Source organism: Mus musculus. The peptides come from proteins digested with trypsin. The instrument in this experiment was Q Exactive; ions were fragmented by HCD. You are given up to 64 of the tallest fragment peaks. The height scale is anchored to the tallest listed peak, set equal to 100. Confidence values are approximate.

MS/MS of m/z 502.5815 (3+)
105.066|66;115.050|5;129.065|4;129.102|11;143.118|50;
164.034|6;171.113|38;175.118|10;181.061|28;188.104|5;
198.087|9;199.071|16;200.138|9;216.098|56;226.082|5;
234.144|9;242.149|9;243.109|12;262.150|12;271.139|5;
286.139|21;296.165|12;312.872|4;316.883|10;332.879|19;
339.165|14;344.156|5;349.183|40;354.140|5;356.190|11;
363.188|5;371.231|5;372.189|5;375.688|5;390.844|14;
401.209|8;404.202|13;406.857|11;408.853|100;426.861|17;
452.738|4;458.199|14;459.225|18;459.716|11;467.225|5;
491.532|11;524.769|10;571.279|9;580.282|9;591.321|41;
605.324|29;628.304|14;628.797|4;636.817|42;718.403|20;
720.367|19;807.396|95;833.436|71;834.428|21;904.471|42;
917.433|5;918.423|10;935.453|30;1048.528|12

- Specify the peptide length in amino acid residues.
  It has 12 residues.

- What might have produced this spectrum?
  SQQNLQSEK[GG]SSR, very high, 99%

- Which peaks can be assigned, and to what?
  y1 175.118; a2 188.104; b2-H2O 198.087; b2-NH3 199.071; b2 216.098; y2 262.150; y4 2+ 296.165; b3 344.156; y3 349.183; internal QNL 356.190; y6 2+ 404.202; b4 458.199; y7-H2O 2+ 459.225; y7-NH3 2+ 459.716; y8 2+ 524.769; b5 571.279; y4 591.321; y10-H2O 2+ 636.817; y5 720.367; y6 807.396; y7-H2O 917.433; y7-NH3 918.423; y7 935.453; y8 1048.528

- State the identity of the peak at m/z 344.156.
  At m/z 344.156 the ion is b3, which denotes the first 3 residues (SQQ), charge 1+.